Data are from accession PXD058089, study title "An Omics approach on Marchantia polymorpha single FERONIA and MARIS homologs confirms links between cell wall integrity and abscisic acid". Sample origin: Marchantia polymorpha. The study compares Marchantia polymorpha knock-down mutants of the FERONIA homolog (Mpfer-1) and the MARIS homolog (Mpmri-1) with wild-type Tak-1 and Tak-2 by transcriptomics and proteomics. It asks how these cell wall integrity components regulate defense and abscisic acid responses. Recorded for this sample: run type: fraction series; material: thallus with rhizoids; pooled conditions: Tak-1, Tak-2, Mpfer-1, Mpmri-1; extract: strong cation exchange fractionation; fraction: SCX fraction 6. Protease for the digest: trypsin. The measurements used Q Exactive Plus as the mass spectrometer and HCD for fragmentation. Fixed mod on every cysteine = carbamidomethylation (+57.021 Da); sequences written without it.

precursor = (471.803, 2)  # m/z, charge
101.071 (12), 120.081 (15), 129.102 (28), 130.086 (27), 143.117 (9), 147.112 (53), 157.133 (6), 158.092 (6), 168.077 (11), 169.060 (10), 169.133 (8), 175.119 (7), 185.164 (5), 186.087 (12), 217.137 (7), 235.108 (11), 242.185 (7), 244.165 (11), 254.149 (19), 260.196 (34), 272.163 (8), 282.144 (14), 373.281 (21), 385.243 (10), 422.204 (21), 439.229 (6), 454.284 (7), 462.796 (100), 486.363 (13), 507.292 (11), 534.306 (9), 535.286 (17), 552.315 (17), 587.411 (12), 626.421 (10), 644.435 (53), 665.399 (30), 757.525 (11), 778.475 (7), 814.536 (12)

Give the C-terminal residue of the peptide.
K = lysine.

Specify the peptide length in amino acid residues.
Residue count: 9.

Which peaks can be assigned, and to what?
147.11 y1 +K, 260.20 y2 +L, 373.28 y3 +L, 486.36 y4 +I, 587.41 y5 +T, 644.44 y6 +G, 757.53 y7 +L, 814.54 y8 +G, 186.09 b2 +QG, 129.10 y1-H2O, 130.09 y1-NH3, 242.19 y2-H2O, 626.42 y6-H2O, 168.08 b2-H2O, 169.06 b2-NH3, 282.14 b3-NH3, 439.23 b5-H2O, 552.32 b6-H2O, 665.40 b7-H2O, 778.48 b8-H2O, 101.07 a1, 158.09 a2, 462.80 precursor-H2O 2+, 385.24 internal-LGTI

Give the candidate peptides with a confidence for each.
1. QGLGTILLK (confidence 99%)

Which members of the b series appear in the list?
b2.

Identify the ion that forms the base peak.
At m/z 462.796: precursor-H2O 2+, corresponding to the whole peptide after loss of water.

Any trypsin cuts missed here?
Missed cleavages: none.